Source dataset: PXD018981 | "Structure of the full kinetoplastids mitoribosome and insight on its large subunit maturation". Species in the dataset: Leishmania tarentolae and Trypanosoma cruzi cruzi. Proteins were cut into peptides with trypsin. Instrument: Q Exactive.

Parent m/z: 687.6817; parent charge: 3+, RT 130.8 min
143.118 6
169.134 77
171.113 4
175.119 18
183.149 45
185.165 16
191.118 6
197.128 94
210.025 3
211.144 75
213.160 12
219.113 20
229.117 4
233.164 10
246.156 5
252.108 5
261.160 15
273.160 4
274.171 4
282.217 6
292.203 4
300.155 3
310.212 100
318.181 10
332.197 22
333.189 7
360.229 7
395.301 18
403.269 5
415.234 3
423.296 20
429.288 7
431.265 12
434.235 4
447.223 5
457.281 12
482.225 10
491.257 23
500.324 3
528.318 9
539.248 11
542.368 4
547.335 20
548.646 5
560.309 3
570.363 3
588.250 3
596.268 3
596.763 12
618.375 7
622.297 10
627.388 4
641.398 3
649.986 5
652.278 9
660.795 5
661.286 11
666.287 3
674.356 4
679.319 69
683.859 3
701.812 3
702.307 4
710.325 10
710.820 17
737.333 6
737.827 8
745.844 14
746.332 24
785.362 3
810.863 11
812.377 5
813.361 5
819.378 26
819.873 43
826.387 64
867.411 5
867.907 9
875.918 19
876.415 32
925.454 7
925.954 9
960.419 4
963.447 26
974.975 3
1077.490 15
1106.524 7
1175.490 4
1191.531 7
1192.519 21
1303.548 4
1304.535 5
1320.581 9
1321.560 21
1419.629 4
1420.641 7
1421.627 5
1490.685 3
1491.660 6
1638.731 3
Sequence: LPVIFAVEN[Deamidated]NHFGMGTSAR
Match confidence: almost certain
Next best: -
Mods: deamidation on N9
Formula: C92H141N25O27S
Error: +4.0 ppm
Share of listed intensity explained: 85%
Protein match: pyruvate dehydrogenase (acetyl-transferring) (LtaPh_1813400, A0A640KF87)
Protein positions: 207-225
Taxon: Leishmania tarentolae
Order not fixed by the main ion series: none
Peak labels: 143.118 is internal AV-28; 169.134 is internal PV-28; 171.113 is internal AV; 175.119 is y1; 183.149 is a2; 185.165 is internal VI-28; 191.118 is internal FA-28; 197.128 is internal PV; 211.144 is b2; 213.160 is internal VI; 219.113 is internal FA; 229.117 is internal VE; 233.164 is internal IF-28; 246.156 is y2; 252.108 is internal NH; 261.160 is internal IF; 282.217 is a3; 292.203 is b3-18; 300.155 is internal AVE; 310.212 is b3; 318.181 is internal FAV; 332.197 is internal IFA; 333.189 is y3; 360.229 is internal VIF; 395.301 is a4; 423.296 is b4; 431.265 is internal VIFA; 434.235 is y4; 447.223 is internal FAVE; 457.281 is internal PVIF; 482.225 is y9(2+); 491.257 is y5; 528.318 is internal PVIFA; 539.248 is y10(2+); 542.368 is a5; 570.363 is b5; 588.250 is y11-17(2+); 596.763 is y11(2+); 622.297 is y6; 627.388 is internal PVIFAV; 641.398 is b6; 649.986 is y18(3+); 652.278 is y12-18(2+); 661.286 is y12(2+); 679.319 is y7; 701.812 is y13-18(2+); 702.307 is y13-17(2+); 710.820 is y13(2+); 737.333 is y14-18(2+); 737.827 is y14-17(2+); 746.332 is y14(2+); 810.863 is y15-18(2+); 819.873 is y15(2+); 826.387 is y8; 867.411 is y16-18(2+); 867.907 is y16-17(2+); 876.415 is y16(2+); 925.954 is y17(2+); 963.447 is y9; 1077.490 is y10; 1175.490 is y11-17; 1192.519 is y11; 1303.548 is y12-18; 1304.535 is y12-17; 1321.560 is y12; 1420.641 is y13; 1491.660 is y14; 1638.731 is y15